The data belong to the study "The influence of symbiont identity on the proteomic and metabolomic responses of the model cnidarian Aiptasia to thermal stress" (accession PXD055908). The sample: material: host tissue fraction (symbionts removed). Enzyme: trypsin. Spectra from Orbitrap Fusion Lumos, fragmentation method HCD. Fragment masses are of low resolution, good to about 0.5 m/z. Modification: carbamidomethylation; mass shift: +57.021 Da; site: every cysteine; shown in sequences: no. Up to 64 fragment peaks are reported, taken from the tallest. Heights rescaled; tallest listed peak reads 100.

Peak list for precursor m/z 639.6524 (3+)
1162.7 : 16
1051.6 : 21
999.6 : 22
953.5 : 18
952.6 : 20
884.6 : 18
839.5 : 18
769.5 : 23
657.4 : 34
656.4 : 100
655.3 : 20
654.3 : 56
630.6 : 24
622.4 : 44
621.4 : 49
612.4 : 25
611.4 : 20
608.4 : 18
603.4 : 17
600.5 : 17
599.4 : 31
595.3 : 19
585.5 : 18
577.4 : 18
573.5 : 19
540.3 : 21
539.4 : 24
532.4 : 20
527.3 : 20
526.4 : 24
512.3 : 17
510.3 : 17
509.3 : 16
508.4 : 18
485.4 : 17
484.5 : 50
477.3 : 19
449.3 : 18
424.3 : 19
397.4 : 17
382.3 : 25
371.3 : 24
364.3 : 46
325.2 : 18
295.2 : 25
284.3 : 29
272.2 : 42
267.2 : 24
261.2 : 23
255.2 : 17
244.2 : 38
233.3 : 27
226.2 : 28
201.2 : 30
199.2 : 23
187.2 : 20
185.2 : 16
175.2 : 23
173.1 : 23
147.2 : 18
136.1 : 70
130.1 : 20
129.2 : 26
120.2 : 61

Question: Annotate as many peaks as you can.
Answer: 120.2 (imm F); 136.1 (imm Y); 175.2 (y1); 255.2 (y2-NH3); 267.2 (a2); 272.2 (y2); 295.2 (b2); 364.3 (b3-H2O); 371.3 (y3); 382.3 (b3); 477.3 (b4-H2O); 484.5 (y4); 485.4 (y4 iso1); 508.4 (b8-H2O^2); 599.4 (y5); 654.3 (y11-H2O^2); 656.4 (y6); 657.4 (y6 iso1); 769.5 (y7); 884.6 (y8); 999.6 (y9); 1162.7 (y10)

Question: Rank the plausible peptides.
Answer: FFSIPYYDDLGDLVPR, near certain, 99%